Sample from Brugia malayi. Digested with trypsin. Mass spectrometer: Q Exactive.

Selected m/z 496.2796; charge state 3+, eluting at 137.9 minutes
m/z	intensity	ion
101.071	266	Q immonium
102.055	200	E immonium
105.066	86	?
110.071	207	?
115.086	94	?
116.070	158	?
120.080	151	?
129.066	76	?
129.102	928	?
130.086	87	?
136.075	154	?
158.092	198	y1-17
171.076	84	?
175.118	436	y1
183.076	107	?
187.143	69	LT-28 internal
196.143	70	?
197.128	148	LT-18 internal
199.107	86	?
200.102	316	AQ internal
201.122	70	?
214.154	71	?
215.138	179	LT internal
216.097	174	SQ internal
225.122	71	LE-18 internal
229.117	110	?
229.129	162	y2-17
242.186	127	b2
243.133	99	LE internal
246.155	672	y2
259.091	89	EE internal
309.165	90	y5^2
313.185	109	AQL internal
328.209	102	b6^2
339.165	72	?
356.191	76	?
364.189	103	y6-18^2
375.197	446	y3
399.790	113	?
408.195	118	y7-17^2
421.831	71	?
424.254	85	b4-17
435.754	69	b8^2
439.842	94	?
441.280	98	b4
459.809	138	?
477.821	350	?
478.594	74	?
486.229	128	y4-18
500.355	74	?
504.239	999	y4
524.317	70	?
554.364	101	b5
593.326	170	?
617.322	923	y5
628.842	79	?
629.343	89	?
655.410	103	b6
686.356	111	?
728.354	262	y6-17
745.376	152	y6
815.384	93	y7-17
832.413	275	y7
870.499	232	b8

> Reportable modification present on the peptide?
No, there is none to report.

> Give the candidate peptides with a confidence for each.
#1 LKAQLTSQLEEAR	95%

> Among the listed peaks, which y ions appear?
y1, y2, y3, y4, y5, y6 and y7.